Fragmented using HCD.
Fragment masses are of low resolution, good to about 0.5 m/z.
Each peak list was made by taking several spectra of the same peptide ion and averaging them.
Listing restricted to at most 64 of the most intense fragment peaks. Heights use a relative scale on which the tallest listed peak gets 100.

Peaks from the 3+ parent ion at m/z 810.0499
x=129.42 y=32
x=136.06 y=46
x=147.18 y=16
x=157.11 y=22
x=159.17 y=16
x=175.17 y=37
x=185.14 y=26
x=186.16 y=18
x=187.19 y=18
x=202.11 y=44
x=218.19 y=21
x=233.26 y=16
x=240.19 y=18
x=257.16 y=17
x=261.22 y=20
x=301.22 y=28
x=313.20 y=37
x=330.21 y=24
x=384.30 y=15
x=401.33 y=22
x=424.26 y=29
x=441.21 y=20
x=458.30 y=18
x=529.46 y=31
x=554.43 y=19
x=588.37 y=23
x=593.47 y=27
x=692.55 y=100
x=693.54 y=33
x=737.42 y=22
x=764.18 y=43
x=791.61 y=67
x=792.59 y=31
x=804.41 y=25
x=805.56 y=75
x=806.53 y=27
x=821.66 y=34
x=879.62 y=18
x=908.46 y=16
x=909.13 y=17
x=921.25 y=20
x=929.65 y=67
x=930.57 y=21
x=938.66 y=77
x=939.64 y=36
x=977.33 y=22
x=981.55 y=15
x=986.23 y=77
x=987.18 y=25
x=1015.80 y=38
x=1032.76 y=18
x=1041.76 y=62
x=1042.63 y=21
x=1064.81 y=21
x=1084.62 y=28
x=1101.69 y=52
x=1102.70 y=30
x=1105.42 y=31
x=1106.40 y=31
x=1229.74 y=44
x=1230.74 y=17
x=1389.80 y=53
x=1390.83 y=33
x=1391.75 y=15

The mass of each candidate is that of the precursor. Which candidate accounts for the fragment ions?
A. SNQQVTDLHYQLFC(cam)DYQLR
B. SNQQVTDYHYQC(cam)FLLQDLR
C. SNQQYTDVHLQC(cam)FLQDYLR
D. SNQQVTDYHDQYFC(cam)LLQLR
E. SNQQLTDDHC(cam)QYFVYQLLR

E - SNQQLTDDHC(cam)QYFVYQLLR. Matched b and y ions: 6 for A, 6 for B, 7 for C, 7 for D and 16 for E.

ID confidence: 0.99
Peak assignments: 136.06 -> immonium Y | 157.11 -> y1-H2O | 175.17 -> y1 | 185.14 -> b2-NH3 | 202.11 -> b2 | 313.20 -> b3-NH3 | 330.21 -> b3 | 384.30 -> y3-NH3 | 401.33 -> y3 | 441.21 -> b4-NH3 | 458.30 -> b4 | 529.46 -> y4 | 554.43 -> b5-NH3 | 692.55 -> y5 | 693.54 -> y5 iso1 | 764.18 -> y11²⁺ | 791.61 -> y6 | 792.59 -> y6 iso1 | 804.41 -> prec-H2O³⁺ | 821.66 -> y12²⁺ | 929.65 -> y14²⁺ | 938.66 -> y7 | 939.64 -> y7 iso1 | 986.23 -> y15²⁺ | 1084.62 -> y8-NH3 | 1101.69 -> y8 | 1102.70 -> y8 iso1 | 1229.74 -> y9 | 1230.74 -> y9 iso1 | 1389.80 -> y10 | 1390.83 -> y10 iso1